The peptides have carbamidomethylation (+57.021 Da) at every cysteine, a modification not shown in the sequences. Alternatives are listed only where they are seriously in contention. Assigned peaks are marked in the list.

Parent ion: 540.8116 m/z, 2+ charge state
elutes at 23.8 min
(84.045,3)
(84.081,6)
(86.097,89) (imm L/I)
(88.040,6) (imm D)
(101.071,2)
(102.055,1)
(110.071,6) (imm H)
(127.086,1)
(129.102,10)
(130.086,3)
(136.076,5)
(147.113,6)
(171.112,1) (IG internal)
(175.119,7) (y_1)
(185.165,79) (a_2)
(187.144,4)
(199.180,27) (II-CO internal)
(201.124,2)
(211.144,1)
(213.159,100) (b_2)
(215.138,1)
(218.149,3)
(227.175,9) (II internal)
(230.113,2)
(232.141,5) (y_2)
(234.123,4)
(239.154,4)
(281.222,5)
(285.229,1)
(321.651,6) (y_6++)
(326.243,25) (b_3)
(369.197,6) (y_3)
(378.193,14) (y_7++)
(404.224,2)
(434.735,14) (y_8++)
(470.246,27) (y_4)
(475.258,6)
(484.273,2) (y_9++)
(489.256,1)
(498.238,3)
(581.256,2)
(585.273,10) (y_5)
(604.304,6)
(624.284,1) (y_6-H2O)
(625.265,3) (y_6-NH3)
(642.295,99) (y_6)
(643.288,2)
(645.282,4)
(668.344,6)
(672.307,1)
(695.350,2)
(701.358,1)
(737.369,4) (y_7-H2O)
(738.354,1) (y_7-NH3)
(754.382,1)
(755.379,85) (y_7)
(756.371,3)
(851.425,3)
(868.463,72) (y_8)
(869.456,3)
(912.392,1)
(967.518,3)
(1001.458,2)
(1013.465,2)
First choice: LVIIGDTHGR
Confidence: 99%
Modified residues: none
Formula: C47H81N15O14
Share of listed intensity explained: 86%
Species: Sordaria macrospora
Precursor neutral mass: 1079.609 Da

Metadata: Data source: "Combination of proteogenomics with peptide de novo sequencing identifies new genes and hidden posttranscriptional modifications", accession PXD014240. Species sampled: Sordaria macrospora. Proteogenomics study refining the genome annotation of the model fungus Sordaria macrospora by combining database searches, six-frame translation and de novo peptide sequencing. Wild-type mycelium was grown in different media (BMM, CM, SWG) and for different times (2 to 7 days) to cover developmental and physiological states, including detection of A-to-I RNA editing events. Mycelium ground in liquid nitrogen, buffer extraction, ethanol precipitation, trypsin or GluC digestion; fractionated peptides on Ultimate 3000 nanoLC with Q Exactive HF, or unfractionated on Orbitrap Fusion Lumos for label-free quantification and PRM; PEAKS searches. The sample: strain: R19027 (wild type); genotype: wild type; genome: PRJNA391581; material: mycelium; time: 7 days; medium: BMM liquid medium; method: trypsin digestion, pH 8. The digesting enzyme was trypsin.